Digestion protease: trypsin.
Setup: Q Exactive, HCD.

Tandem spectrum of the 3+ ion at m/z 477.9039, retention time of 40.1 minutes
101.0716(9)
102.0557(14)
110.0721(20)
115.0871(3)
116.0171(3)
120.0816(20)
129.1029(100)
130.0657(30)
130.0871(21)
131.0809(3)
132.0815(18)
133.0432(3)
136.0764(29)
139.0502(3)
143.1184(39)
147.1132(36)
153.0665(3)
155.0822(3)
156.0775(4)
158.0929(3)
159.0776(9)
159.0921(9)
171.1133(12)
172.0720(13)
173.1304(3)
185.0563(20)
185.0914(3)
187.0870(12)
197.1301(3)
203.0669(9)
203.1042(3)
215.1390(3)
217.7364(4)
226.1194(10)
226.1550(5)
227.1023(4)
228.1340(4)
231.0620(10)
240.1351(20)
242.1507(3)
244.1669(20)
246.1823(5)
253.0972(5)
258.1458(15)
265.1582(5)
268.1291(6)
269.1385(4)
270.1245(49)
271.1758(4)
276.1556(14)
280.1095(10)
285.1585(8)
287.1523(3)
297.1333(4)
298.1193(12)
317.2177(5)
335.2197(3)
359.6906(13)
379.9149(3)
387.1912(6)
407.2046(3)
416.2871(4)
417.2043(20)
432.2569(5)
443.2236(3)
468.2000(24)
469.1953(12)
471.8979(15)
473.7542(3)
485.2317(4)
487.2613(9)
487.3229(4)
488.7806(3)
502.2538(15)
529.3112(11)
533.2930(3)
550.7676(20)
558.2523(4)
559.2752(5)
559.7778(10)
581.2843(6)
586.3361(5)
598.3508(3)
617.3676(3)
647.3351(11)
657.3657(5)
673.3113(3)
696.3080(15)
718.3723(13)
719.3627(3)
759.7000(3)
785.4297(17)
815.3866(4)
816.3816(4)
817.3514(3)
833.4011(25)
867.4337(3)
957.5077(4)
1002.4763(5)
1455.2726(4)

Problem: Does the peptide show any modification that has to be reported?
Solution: No modifications to list.

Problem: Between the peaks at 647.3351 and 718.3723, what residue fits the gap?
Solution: The peaks are 71.0372 apart, matching alanine (A) with residue mass 71.0371.

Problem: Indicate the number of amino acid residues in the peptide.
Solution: The peptide has 12 residues.

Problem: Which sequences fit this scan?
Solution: QWNGIDANKEEK (confidence 99%)

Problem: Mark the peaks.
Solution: 147.1132 (y1), 276.1556 (y2), 203.1042 (y3²⁺), 533.2930 (y4), 647.3351 (y5), 718.3723 (y6), 359.6906 (y6²⁺), 833.4011 (y7), 417.2043 (y7²⁺), 502.2538 (y9²⁺), 559.2752 (y10²⁺), 129.1029 (y1-H2O), 130.0871 (y1-NH3), 258.1458 (y2-H2O), 130.0657 (y2-NH3²⁺), 387.1912 (y3-H2O), 815.3866 (y7-H2O), 816.3816 (y7-NH3), 550.7676 (y10-NH3²⁺), 297.1333 (b2-H2O), 298.1193 (b2-NH3), 468.2000 (b4-H2O), 581.2843 (b5-H2O), 696.3080 (b6-H2O), 101.0716 (a1), 287.1523 (a2), 471.8979 (precursor-H2O³⁺), 285.1585 (NGI internal), 443.2236 (ANKE internal), 102.0557 (E immonium), 159.0921 (W immonium)